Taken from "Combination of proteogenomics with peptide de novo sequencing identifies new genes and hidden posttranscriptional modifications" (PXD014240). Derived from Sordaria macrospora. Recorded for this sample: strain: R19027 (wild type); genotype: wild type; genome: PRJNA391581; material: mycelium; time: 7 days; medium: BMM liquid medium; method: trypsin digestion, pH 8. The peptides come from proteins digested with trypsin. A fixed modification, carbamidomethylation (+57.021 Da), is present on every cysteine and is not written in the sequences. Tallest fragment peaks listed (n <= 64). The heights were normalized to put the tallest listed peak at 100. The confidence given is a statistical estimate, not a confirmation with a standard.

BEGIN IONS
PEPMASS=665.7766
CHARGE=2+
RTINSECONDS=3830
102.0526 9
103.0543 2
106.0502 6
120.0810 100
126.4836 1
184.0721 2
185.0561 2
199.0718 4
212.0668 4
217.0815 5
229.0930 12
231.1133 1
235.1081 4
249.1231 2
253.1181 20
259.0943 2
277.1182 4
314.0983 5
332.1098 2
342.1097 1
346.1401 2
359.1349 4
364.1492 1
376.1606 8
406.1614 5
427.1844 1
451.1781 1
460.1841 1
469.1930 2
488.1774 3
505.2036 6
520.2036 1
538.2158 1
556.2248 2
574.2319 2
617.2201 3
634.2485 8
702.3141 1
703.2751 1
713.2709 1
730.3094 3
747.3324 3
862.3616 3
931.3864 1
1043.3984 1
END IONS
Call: NNFEELDSEFS (prob. 99%)
Modifications: none; Elemental formula: C57H79N13O24; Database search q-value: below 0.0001; Protein match: Vesicular-fusion protein SEC17 (SMACR_02395, A0A8S8ZJ07); Measured neutral mass: 1329.539 Da; Order taken from the database: S8-E9
Annotated peaks: 120.0810 -> F immonium; 253.1181 -> y(2); 229.0930 -> b(2); 376.1606 -> b(3); 634.2485 -> b(5); 505.2036 -> b(4); 106.0502 -> y(1); 314.0983 -> int(DSE-H2O); 406.1614 -> int(FEE); 217.0815 -> int(SE); 359.1349 -> b(3)-NH3; 277.1182 -> int(FE); 212.0668 -> b(2)-NH3; 199.0718 -> int(SE-H2O); 235.1081 -> y(2)-H2O; 488.1774 -> b(4)-NH3; 862.3616 -> b(7); 730.3094 -> b(6)-NH3; 617.2201 -> b(5)-NH3; 747.3324 -> b(6); 332.1098 -> int(DSE); 469.1930 -> y(4); 259.0943 -> int(EE); 249.1231 -> int(FE-CO); 931.3864 -> b(8)-H2O; 451.1781 -> y(4)-H2O; 520.2036 -> int(NFEE); 364.1492 -> y(3)-H2O